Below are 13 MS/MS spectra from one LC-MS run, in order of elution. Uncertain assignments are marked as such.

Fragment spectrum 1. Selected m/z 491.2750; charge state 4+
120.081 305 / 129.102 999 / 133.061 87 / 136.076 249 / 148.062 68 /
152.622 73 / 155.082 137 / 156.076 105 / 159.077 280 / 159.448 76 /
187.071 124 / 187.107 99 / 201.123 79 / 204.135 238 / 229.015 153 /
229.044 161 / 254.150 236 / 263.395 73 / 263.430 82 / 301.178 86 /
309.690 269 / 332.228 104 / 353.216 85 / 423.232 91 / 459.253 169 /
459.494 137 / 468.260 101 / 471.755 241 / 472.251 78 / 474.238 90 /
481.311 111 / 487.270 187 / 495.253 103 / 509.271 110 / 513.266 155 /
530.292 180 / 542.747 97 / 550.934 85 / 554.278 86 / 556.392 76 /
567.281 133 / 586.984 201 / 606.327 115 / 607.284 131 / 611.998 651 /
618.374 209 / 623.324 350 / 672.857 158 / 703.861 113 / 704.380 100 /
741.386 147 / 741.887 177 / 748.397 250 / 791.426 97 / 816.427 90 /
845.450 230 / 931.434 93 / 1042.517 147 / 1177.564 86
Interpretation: KPGVVHVIDVDRGEEKKG
Estimated probability: 90%
Chemical formula: C85H144N26O27; Protein: Aquaporin-4 (AQP4, P55087); Position in protein: 295-312; Precursor neutral mass: 1961.071 Da; Residues the ladder does not order: P2-V5, I8-D9, V10-E15, K17-G18
Fragment annotation: 611.998: y17^3, 623.324: y11^2, 309.690: b6^2, 204.135: y2, 254.150: internal-PGV, 618.374: b6, 586.984: b16^3, 741.887: y13^2 isotope, 459.253: y17^4, 672.857: y12^2, 741.386: y13^2, 481.311: b5, 509.271: y9^2, 332.228: y3, 187.107: y2-NH3, 301.178: b6-NH3^2, 353.216: internal-PGVV

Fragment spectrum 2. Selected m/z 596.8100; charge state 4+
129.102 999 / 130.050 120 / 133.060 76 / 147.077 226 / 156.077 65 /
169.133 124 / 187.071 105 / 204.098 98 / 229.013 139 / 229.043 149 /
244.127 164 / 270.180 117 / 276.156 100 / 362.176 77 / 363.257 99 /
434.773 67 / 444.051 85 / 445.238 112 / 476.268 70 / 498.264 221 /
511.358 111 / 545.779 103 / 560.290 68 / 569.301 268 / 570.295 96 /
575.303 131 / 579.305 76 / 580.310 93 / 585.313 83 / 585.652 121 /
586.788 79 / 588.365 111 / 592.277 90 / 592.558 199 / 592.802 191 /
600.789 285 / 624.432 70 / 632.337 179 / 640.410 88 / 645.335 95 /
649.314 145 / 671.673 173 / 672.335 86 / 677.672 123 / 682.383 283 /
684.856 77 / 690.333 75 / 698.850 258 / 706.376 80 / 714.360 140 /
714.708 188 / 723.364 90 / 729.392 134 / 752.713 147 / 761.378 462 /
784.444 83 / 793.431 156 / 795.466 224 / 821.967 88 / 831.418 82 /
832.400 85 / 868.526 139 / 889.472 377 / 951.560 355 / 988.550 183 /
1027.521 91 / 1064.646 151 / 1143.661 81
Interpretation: KDSSQTSRFYPVVKEGRTLDA
Estimated probability: 90%
Chemical formula: C103H166N30O35; Protein: La-related protein 1 (LARP1, Q6PKG0); Position in protein: 792-812; Precursor neutral mass: 2383.211 Da; Residues the ladder does not order: S4-Y10, G16-A21
Fragment annotation: 761.378: y7, 889.472: y8, 600.789: b10^2, 698.850: b12^2, 592.558: prec-NH3^4, 988.550: y9, 632.337: y6, 244.127: b2, 752.713: y20^3, 649.314: b11^2, 714.360: y19^3, 445.238: y8^2, 187.071: y2-H2O, 1027.521: y18^2, 592.277: b10-NH3^2, 690.333: b12-NH3^2

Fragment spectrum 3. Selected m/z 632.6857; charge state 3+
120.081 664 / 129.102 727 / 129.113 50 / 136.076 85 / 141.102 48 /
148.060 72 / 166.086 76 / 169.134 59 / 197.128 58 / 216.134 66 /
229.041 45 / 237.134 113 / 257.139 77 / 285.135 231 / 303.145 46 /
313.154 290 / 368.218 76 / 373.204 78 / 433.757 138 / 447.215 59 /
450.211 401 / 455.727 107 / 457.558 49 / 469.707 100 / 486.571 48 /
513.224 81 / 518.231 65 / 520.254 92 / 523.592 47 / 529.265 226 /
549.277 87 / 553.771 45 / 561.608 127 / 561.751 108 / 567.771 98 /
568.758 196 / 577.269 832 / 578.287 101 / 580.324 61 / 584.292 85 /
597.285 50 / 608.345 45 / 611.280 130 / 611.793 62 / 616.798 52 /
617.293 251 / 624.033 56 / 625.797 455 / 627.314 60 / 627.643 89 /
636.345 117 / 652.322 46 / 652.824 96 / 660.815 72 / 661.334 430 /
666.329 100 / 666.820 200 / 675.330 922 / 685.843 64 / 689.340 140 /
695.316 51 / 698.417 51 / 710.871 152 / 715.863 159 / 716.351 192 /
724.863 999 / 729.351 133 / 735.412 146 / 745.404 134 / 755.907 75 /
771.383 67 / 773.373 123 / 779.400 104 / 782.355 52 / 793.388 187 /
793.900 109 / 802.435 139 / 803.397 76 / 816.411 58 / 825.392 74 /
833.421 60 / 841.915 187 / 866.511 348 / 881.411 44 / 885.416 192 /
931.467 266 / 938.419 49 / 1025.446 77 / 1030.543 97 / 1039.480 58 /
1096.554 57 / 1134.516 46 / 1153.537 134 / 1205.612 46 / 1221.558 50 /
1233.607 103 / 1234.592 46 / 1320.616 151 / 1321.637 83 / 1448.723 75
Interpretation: KLGSSSEIEVPAKTTHVL
Estimated probability: 90%
Chemical formula: C83H142N22O28; Protein: MICOS complex subunit MIC27 (APOOL, Q6UXV4); Position in protein: 200-217; Precursor neutral mass: 1895.035 Da; Residues the ladder does not order: K1-S4, S5-E7, P11-A12, K13-L18
Fragment annotation: 866.511: y8, 931.467: b9, 689.340: b7, 802.435: b8, 433.757: y8^2, 1030.543: b10, 755.907: y14^2, 698.417: y6, 141.102: b3-H2O^2

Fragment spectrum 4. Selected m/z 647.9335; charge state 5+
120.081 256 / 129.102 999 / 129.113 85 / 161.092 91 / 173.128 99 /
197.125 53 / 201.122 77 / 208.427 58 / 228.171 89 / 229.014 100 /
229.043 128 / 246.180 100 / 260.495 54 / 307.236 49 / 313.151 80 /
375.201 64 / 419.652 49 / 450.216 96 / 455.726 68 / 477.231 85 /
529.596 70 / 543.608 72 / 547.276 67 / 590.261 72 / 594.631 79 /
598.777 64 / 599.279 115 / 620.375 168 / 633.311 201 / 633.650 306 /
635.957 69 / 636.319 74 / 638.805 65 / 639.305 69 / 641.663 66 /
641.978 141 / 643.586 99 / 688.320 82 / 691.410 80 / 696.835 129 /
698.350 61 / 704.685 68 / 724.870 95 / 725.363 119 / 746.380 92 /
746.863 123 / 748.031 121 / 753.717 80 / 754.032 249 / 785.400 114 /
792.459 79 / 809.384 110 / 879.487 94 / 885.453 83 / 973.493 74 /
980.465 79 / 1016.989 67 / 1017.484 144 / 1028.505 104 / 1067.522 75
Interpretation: KVTVTNPDTGRYVHKDETMSPSTAFQVKV
Estimated probability: 90%
Chemical formula: C141H227N39O46S; Protein: Contactin-1 (CNTN1, Q12860); Position in protein: 756-784; Precursor neutral mass: 3234.631 Da; Residues the ladder does not order: K1-V2, T3-S20, F25-Q26, K28-V29
Fragment annotation: 120.081: Imm-F, 754.032: b20^3, 620.375: y5, 246.180: y2, 173.128: y3^2, 879.487: y8, 228.171: b2, 129.113: Imm-R, 691.410: y6, 792.459: y7

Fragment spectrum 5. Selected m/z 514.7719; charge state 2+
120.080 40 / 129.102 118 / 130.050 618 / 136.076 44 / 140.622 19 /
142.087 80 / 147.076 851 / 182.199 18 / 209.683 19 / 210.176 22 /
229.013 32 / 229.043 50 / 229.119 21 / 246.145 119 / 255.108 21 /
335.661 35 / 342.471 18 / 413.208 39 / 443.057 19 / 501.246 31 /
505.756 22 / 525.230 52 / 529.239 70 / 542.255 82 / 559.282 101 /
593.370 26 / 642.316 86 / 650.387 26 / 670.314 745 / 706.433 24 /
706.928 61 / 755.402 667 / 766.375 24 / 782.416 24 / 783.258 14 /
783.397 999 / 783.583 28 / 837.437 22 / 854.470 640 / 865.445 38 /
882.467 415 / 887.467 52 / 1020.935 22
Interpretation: (ac)-VDREQLVQ
Estimated probability: 99%
Chemical formula: C43H73N13O16; Protein: 14-3-3 protein gamma (YWHAG, P61981); Position in protein: 2-9; Precursor neutral mass: 1027.529 Da; Residues the ladder does not order: D2-E4
Fragment annotation: 783.397: b6, 147.076: y1, 670.314: b5, 755.402: y6-NH3, 854.470: a7, 130.050: y1-NH3, 882.467: b7, 246.145: y2, 642.316: a5, 542.255: b4, 142.087: b1, 529.239: internal-DREQ, 525.230: b4-NH3, 865.445: b7-NH3, 335.661: b5^2, 766.375: b6-NH3, 229.119: a2

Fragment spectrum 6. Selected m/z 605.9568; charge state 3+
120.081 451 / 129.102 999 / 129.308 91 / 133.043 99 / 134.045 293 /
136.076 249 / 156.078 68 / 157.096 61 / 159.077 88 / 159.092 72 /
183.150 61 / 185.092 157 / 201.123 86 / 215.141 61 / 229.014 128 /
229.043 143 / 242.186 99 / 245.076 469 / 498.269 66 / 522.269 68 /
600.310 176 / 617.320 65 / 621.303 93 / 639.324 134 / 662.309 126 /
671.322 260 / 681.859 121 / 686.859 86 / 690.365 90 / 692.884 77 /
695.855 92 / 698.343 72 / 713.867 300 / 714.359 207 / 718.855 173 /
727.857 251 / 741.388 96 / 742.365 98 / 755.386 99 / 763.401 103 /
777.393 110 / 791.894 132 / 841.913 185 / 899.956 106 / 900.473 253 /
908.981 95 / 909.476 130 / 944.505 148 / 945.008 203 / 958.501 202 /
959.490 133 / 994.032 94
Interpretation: KM(ox)VEGFFDRGASIVED
Estimated probability: 90%
Chemical formula: C79H122N20O27S; Precursor neutral mass: 1814.849 Da; Residues the ladder does not order: K1-S12
Fragment annotation: 245.076: y2-H2O, 120.081: Imm-F, 134.045: y1, 671.322: b12^2, 727.857: b13^2, 841.913: b15^2, 718.855: b13-H2O^2, 662.309: b12-H2O^2, 777.393: b14^2

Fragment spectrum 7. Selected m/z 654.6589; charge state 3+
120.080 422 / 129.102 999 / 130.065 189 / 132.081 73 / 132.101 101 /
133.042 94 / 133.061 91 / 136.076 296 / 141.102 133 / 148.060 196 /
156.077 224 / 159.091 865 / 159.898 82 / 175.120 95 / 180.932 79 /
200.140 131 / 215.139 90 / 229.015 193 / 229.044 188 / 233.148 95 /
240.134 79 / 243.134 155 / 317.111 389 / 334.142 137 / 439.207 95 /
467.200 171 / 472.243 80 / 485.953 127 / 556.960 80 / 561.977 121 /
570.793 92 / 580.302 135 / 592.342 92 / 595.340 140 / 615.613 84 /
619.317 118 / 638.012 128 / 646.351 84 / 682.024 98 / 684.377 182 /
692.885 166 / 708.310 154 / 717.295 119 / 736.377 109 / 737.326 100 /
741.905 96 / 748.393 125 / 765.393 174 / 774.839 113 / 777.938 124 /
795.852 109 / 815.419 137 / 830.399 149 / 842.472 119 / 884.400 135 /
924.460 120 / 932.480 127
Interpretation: KAGGTGPGEEKQFLEVWE
Estimated probability: 90%
Chemical formula: C88H132N22O29; Protein: Acylamino-acid-releasing enzyme (APEH, P13798); Position in protein: 108-125; Precursor neutral mass: 1960.955 Da; Residues the ladder does not order: K1-A2, G3-G6, P7-E10, K11-Q12, F13-E15
Fragment annotation: 159.091: Imm-W, 120.080: b3-H2O^2, 148.060: y1, 765.393: b15^2, 334.142: y2, 884.400: b10, 200.140: b2, 570.793: b12^2, 472.243: b6, 240.134: b3-NH3

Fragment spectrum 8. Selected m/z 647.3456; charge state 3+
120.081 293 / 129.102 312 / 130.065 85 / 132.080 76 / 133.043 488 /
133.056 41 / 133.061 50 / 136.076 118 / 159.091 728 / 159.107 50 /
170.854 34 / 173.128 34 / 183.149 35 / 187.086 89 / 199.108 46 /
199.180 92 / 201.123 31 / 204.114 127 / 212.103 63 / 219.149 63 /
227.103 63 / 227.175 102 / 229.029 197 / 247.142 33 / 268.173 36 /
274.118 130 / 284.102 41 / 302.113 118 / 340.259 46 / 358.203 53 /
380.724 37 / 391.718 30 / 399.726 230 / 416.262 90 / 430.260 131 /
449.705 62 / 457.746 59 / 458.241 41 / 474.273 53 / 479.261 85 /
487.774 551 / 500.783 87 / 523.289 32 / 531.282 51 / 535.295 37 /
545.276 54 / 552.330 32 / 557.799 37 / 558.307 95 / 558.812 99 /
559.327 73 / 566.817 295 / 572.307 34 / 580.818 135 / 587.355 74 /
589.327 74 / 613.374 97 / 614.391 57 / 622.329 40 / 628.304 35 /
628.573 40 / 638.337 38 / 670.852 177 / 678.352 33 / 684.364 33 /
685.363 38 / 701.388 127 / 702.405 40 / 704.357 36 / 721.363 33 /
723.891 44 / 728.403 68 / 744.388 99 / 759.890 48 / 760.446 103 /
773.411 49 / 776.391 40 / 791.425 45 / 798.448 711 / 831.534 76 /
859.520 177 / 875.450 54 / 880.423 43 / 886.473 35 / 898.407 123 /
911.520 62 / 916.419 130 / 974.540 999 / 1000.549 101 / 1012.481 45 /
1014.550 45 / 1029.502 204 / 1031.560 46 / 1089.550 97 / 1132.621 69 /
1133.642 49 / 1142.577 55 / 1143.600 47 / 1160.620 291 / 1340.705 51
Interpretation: KEWQEQSIIPNLARID
Estimated probability: 90%
Chemical formula: C86H138N24O27; Protein: Protein NipSnap homolog 3B (NIPSNAP3B, Q9BS92); Position in protein: 107-122; Precursor neutral mass: 1939.015 Da; Residues the ladder does not order: K1-S7, A13-D16
Fragment annotation: 159.091: Imm-W, 798.448: y7, 399.726: y7^2, 1029.502: b8, 916.419: b7, 701.388: y6, 898.407: b7-H2O, 587.355: y5, 449.705: b7-H2O^2, 911.520: y8, 1142.577: b9, 474.273: y4, 1012.481: b8-NH3, 684.364: y6-NH3

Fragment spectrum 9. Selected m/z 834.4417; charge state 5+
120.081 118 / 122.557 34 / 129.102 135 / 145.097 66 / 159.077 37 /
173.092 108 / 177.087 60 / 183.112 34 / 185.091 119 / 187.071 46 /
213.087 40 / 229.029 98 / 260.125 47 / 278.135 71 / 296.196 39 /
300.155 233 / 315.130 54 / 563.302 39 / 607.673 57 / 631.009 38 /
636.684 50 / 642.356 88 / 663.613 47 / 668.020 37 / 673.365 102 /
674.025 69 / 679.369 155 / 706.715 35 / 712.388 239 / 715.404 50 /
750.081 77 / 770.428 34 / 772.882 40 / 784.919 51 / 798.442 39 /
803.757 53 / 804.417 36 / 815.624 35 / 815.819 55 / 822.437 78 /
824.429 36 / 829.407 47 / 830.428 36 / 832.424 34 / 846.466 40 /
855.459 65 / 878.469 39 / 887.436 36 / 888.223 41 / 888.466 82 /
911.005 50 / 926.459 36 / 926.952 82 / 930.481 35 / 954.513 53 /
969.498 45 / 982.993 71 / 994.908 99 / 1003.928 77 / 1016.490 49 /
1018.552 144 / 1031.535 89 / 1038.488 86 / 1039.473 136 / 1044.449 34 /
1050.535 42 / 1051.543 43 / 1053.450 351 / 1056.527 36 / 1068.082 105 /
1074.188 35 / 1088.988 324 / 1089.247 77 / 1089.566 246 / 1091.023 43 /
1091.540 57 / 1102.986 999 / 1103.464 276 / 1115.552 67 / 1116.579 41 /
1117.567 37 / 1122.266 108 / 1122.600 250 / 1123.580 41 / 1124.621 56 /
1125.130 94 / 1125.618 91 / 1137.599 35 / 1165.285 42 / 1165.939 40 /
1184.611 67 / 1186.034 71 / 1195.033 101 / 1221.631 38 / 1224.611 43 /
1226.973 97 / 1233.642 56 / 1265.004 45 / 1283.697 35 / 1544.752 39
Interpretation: KIREQNLQDIKTAGPQSQVLC(cam)GVVMDRSLVQGELVTAS
Estimated probability: 90%
Chemical formula: C176H303N53O59S2; Protein: Alpha-adducin (ADD1, P35611); Position in protein: 505-542; Precursor neutral mass: 4167.172 Da; Residues the ladder does not order: K1-D9, I10-G14, P15-Q16, C21-G22, M25-S28, Q31-E33, L34-V35, A37-S38
Fragment annotation: 1122.600: b30^3 isotope, 712.388: b19^3, 300.155: internal-GEL, 679.369: b18^3, 1018.552: b18^2, 1122.266: b30^3, 1068.082: b19^2, 1226.973: b33^3, 1125.130: b20^2 isotope, 1125.618: b9, 888.466: b24^3, 822.437: b22^3, 1089.247: b29^3, 750.081: b20^3, 278.135: y3, 855.459: b23^3, 177.087: y2, 607.673: b16^3, 1124.621: b20^2, 315.130: internal-QGE, 954.513: b17^2, 636.684: b17^3, 911.005: b16^2, 260.125: y3-H2O, 1051.543: b28^3, 563.302: b9^2, 798.442: b14^2, 159.077: y2-H2O, 804.417: y8

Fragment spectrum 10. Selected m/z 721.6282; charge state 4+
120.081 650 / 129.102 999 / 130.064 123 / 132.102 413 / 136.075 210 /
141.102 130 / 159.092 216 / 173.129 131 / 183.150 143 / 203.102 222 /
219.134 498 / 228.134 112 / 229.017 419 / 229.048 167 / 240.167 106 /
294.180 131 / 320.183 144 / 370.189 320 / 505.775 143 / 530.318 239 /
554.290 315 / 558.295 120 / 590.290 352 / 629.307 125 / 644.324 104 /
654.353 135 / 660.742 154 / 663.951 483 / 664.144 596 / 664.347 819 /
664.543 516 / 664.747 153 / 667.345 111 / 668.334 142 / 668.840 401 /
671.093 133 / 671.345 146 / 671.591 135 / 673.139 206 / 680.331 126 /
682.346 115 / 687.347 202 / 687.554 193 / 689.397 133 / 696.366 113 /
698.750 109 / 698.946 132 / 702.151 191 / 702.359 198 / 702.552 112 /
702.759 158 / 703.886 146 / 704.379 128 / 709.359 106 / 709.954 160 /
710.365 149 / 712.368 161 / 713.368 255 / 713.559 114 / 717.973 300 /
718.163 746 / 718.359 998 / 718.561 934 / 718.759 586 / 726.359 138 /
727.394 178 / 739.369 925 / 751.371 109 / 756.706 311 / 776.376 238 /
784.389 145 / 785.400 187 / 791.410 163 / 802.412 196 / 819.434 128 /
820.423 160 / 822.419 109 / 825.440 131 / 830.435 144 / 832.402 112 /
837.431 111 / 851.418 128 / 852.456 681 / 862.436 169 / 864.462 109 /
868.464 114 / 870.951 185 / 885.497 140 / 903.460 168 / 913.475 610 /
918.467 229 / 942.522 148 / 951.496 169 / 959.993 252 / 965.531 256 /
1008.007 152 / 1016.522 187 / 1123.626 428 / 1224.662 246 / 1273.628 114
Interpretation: KGDGPVQGIINFEQKESNGPVKVWGSI
Estimated probability: 90%
Chemical formula: C129H203N35O40; Protein: Superoxide dismutase [Cu-Zn] (SOD1, P00441); Position in protein: 10-36; Precursor neutral mass: 2882.484 Da; Residues the ladder does not order: K1-V6, N11-E16, S17-V21, K22-G25
Fragment annotation: 739.369: b8, 664.347: b7-H2O, 852.456: b9, 120.081: Imm-F, 219.134: y2, 132.102: y1, 370.189: b8^2, 554.290: b6, 965.531: b10, 959.993: y17^2, 159.092: Imm-W, 1016.522: y18^2, 870.951: b16^2, 862.436: b16-NH3^2, 820.423: y15-H2O^2, 1008.007: y18-NH3^2, 654.353: a7, 689.397: y6, 682.346: b7

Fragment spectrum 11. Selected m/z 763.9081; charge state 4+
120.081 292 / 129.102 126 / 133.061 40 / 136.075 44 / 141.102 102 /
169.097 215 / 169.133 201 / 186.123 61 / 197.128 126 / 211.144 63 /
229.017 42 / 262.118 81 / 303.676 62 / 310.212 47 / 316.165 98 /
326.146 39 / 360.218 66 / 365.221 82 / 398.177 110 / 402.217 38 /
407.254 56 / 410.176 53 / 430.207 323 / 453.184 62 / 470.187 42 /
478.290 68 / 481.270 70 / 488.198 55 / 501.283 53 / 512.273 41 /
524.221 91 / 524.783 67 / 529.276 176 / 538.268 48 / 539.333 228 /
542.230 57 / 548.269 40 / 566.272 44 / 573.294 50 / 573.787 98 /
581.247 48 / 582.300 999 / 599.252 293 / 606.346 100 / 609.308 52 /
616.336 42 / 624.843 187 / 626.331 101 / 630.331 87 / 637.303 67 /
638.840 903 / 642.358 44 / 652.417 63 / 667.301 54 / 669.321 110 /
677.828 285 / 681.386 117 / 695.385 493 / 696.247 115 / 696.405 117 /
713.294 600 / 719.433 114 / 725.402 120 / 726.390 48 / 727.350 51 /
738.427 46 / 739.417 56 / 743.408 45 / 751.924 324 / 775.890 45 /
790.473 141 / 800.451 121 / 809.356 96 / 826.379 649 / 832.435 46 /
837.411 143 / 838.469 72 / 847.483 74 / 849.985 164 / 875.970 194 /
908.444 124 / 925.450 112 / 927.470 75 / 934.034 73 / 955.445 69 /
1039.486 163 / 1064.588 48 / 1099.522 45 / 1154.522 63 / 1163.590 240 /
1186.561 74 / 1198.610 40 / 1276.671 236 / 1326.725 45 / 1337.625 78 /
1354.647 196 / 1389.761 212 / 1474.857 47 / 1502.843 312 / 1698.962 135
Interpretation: KFRQQPNAGKKQDHTIVDTVLM(ox)APRSA
Estimated probability: 40%
Precursor neutral mass: 3051.603 Da
Fragment annotation: 695.385: y13^2, 120.081: Imm-F, 1276.671: b22^2, 1389.761: y13, 316.165: y3-NH3, 501.283: y5, 832.435: b14^2, 642.358: b11^2

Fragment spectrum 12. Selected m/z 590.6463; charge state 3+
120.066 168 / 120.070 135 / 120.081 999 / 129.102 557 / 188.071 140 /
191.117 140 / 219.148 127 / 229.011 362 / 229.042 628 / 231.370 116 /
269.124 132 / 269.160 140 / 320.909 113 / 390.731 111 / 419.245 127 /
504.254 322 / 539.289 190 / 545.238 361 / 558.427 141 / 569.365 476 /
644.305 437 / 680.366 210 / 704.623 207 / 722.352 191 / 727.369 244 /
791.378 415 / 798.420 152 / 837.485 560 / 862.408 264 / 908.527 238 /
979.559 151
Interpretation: KVIDLPGGGAAFVM(ox)EHL
Estimated probability: 99%
Chemical formula: C80H128N20O23S; Protein: Fructosamine-3-kinase (FN3K, Q9H479); Position in protein: 75-91; Precursor neutral mass: 1768.917 Da; Residues the ladder does not order: K1-L5, P6-G8, M14-E15, H16-L17
Fragment annotation: 120.081: Imm-F, 837.485: b9, 569.365: b5, 644.305: y5, 791.378: y6, 545.238: y4, 862.408: y7, 908.527: b10, 798.420: y7-CH4SO, 979.559: b11, 269.160: y2, 269.124: internal-PGGG, 419.245: b9^2, 390.731: b8^2

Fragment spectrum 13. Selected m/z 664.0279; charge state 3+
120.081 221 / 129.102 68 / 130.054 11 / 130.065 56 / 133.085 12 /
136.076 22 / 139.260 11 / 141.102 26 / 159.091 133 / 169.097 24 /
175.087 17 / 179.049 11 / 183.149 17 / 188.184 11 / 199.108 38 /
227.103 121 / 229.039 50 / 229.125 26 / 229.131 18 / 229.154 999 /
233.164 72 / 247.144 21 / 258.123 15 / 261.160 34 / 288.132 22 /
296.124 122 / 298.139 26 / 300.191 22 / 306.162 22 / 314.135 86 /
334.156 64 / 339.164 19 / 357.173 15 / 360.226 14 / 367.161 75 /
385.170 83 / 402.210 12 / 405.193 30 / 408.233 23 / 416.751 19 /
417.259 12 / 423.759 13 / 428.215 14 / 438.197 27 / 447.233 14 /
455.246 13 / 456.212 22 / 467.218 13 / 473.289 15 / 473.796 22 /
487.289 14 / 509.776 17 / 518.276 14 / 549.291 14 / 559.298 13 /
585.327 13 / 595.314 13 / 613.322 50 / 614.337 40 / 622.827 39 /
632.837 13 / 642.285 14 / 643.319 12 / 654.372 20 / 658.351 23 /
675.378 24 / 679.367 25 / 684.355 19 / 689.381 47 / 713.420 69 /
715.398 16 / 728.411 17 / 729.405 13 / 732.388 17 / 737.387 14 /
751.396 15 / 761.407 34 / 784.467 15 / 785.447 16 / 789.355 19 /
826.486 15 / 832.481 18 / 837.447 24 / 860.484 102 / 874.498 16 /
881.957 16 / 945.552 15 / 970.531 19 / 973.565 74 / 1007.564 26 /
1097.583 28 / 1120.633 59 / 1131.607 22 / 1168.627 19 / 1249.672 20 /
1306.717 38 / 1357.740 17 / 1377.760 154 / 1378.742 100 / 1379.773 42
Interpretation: KKEDLVFIFWAPESAPL
Estimated probability: 99%
Chemical formula: C97H144N20O25; Precursor neutral mass: 1989.062 Da; Residues the ladder does not order: E3-V6, P12-S14, P16-L17
Fragment annotation: 229.154: y2, 120.081: Imm-F, 1377.760: b11, 159.091: Imm-W, 296.124: internal-PES-H2O, 227.103: internal-PE, 860.484: b7, 314.135: internal-PES, 385.170: internal-APES, 973.565: b8, 233.164: internal-FI-CO, 713.420: b6, 129.102: b2^2, 334.156: internal-FW, 1120.633: b9, 613.322: y6, 689.381: b11^2, 1306.717: b10, 199.108: internal-PE-CO, 261.160: internal-FI, 405.193: internal-FWA, 298.139: internal-APE, 141.102: internal-AP-CO, 169.097: internal-AP, 658.351: prec-NH3^3, 300.191: y3, 306.162: internal-FW-CO, 247.144: internal-VF, 684.355: y7, 258.123: internal-WA, 518.276: internal-IFWA, 360.226: internal-LVF, 487.289: b8^2

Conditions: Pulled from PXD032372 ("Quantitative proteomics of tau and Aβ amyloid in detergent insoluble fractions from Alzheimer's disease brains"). Derived from Homo sapiens. Digested with Lys-N. Data were collected with HCD fragmentation on Orbitrap Eclipse.